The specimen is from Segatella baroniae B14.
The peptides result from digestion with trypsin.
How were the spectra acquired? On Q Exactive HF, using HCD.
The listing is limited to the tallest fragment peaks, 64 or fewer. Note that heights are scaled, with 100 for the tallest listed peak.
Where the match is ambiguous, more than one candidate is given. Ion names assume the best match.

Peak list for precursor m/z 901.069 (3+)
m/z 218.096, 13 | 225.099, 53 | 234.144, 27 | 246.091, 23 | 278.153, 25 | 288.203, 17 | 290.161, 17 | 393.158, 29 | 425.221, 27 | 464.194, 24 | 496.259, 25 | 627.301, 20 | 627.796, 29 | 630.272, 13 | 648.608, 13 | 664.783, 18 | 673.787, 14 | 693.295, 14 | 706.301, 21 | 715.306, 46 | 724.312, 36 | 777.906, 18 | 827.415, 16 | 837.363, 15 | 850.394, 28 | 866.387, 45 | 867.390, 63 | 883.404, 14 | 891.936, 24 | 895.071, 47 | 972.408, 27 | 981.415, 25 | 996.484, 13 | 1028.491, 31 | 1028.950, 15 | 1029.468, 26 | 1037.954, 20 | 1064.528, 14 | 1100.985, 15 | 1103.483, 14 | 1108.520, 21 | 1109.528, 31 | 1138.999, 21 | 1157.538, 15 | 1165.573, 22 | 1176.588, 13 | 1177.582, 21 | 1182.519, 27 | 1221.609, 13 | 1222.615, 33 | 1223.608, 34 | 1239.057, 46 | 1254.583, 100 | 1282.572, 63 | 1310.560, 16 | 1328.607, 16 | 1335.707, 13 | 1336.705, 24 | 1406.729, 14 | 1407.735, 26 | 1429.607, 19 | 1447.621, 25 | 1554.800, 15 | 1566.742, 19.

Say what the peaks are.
{"278.153": "y2 +MK", "425.221": "y3 +F", "496.259": "y4 +A", "627.301": "y5 +M", "827.415": "y7 +SL", "1028.491": "y9 +SN", "1157.538": "y10 +E", "1254.583": "y11 +P", "627.796": "y11++", "1100.985": "y20++", "1182.519": "y21++ +Y", "1239.057": "y22++ +L", "1282.572": "y23++ +S", "225.099": "b2 +HS", "630.272": "b11++", "673.787": "b12++ +S", "1447.621": "b13 +T", "724.312": "b13++", "837.363": "b15++ +PE", "981.415": "b18++ +SNS", "1037.954": "b19++ +L", "1103.483": "b20++ +M", "1138.999": "b21++ +A", "664.783": "b12-H2O++", "1429.607": "b13-H2O", "715.306": "b13-H2O++", "972.408": "b18-H2O++", "1028.950": "b19-H2O++", "895.071": "precursor-H2O+++"}

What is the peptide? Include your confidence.
HSLYGNRDDNSSTPESNSLMAFMK
Confidence: 0.99

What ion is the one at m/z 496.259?
m/z 496.259 corresponds to y4, i.e. the last 4 residues (AFMK), charge 1+.

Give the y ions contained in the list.
y2, y3, y4, y5, y7, y9, y10, y11, y20, y21, y22 and y23.